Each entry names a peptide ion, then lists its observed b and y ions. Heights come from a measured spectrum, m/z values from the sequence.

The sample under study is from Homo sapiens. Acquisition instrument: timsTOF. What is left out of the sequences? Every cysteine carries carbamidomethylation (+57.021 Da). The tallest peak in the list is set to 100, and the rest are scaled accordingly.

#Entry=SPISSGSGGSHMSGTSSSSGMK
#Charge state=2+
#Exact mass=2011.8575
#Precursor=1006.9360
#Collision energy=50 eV
[422.207,47] = y4
[472.240,12] = b5
[509.239,37] = y5
[596.271,42] = y6
[954.428,51] = b11
[1059.445,100] = y11
[1085.468,23] = b12

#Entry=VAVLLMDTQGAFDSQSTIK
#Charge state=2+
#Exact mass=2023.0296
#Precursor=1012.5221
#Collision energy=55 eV
[270.181,71] = b3
[361.245,45] = y3
[383.265,100] = b4
[448.277,80] = y4
[496.349,42] = b5
[627.390,49] = b6
[663.367,37] = y6
[742.417,48] = b7
[778.394,63] = y7
[843.464,54] = b8
[925.463,39] = y8
[996.500,52] = y9
[1053.521,71] = y10
[1282.627,18] = y12
[1528.695,20] = y14

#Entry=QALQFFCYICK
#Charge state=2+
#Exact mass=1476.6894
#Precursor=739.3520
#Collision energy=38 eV
[307.143,100] = y2
[313.187,60] = b3
[420.228,100] = y3
[441.246,50] = b4
[583.291,51] = y4
[743.321,91] = y5
[890.390,55] = y6
[895.413,56] = b7
[1037.458,20] = y7
[1165.517,70] = y8
[1278.601,62] = y9

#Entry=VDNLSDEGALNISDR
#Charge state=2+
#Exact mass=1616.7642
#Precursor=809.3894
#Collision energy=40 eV
[290.146,28] = y2
[329.146,74] = b3
[377.178,52] = y3
[442.230,30] = b4
[490.262,36] = y4
[529.262,39] = b5
[604.305,31] = y5
[644.289,22] = b6
[717.389,100] = y6
[773.331,34] = b7
[788.426,24] = y7
[845.448,32] = y8
[901.390,35] = b9
[974.490,42] = y9
[1089.517,42] = y10
[1128.517,16] = b11
[1176.549,51] = y11

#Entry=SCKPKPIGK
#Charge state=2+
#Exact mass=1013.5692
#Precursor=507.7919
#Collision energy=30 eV
[248.070,29] = b2
[376.165,14] = b3
[414.271,51] = y4
[473.218,22] = b4
[542.366,40] = y5
[639.419,100] = y6
[767.514,35] = y7
[811.449,23] = b7